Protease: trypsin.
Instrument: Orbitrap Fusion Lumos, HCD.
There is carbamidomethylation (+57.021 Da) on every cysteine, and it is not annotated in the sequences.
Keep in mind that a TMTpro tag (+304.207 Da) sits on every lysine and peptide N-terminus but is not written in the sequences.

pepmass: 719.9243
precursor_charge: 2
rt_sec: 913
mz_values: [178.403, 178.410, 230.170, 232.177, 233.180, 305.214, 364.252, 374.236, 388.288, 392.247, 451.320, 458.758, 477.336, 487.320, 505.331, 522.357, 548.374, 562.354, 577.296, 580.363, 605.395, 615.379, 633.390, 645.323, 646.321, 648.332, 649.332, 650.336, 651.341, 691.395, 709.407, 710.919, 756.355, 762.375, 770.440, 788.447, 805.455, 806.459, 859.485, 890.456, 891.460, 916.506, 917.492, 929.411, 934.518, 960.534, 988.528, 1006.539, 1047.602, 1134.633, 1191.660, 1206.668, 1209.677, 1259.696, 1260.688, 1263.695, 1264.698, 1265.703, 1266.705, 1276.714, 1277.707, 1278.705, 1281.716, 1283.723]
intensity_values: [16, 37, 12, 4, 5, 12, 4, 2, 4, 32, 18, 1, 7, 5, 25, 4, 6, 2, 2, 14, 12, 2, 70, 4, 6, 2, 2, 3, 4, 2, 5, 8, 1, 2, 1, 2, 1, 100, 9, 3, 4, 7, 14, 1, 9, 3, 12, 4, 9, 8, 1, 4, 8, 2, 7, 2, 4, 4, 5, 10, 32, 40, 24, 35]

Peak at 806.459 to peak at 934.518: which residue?
The gap amounts to 128.059; the matching residue is glutamine (Q) at residue mass 128.059.

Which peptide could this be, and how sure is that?
1) SIQPEEK, confident

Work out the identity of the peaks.
whole tag: 305.21
a1: 364.25
b1: 392.25
y1: 451.32
y5-H2O++: 458.76
a2: 477.34
b2-H2O: 487.32
b2: 505.33
y2-H2O: 562.35
y2: 580.36
a3: 605.40
b3-H2O: 615.38
b3: 633.39
y3-H2O: 691.40
y3: 709.41
precursor-H2O++: 710.92
y4-H2O: 788.45
y4: 806.46
b5: 859.49
y5-H2O: 916.51
y5-NH3: 917.49
y5: 934.52
a6: 960.53
b6: 988.53
y6: 1047.60